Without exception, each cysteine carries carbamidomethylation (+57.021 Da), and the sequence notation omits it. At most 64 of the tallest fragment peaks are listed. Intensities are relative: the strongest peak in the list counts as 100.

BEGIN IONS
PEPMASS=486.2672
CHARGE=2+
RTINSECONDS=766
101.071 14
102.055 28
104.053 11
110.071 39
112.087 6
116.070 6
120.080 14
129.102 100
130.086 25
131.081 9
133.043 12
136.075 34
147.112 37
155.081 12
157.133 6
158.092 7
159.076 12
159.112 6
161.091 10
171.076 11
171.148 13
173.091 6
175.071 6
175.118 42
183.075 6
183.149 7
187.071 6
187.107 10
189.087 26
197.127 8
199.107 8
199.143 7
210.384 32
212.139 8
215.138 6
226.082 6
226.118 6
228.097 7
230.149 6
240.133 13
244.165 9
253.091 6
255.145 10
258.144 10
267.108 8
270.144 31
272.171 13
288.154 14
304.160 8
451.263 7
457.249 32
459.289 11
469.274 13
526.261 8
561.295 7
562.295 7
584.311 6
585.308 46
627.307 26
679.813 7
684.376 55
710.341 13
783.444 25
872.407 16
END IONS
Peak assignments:
m/z 175.118: y1
m/z 272.171: y2
m/z 457.249: y4
m/z 585.308: y5
m/z 684.376: y6
m/z 783.444: y7
m/z 189.087: b2
m/z 288.154: b3
m/z 158.092: y1-17
m/z 255.145: y2-17
m/z 171.076: b2-18
m/z 270.144: b3-18
m/z 161.091: a2
m/z 101.071: Imm-Q
m/z 112.087: Imm-R-17
Candidates, best first:
  TSVVQGQPR 99%
Calculated mass: 970.5196 Da; Precursor error: +0.3 ppm; Matched intensity: 34%; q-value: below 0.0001; Protein match: serine C-palmitoyltransferase (LOC116296392, A0A6P8HY44); Position in protein: 280-288; Precursor neutral mass: 970.520 Da

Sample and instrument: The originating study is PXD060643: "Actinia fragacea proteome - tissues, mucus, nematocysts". Organism: Actinia fragacea. Conditions of this sample: material: nematocysts; extract: SDT buffer protein extract, trypsin digest. Digestion: trypsin. Instrument used: Q Exactive HF.